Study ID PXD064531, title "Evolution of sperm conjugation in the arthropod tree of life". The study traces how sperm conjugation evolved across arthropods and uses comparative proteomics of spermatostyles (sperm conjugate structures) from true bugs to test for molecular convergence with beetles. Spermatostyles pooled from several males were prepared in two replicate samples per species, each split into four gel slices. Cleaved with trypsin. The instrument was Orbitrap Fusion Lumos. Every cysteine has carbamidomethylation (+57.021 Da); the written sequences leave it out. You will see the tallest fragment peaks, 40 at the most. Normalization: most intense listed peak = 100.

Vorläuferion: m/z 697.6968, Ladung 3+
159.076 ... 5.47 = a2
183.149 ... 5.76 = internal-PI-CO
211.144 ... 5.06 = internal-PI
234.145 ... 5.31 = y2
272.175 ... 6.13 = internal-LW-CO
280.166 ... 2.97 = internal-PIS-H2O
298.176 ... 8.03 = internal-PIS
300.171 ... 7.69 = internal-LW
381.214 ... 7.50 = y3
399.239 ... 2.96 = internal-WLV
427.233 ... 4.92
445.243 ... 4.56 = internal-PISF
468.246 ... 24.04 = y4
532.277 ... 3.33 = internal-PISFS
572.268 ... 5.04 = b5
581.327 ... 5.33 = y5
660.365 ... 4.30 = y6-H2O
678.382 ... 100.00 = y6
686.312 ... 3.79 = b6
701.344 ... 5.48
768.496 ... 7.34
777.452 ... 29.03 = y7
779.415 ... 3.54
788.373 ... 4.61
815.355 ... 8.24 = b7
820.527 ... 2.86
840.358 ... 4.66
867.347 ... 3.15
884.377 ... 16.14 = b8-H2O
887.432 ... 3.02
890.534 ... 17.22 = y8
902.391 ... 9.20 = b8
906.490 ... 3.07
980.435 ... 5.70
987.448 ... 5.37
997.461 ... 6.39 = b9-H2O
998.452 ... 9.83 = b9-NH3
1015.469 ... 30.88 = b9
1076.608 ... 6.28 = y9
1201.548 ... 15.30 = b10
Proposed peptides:
* DAQKENESLWLVPISFSK | 0.99
Modifications: none
Mass error: +0.1 ppm
Explained intensity: 87%
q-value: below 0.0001
Protein: Aminopeptidase (g.39303, A0A1B6FHQ9)
Residues: 582-599
Order not shown by the fragments: D1-E5, S17-K18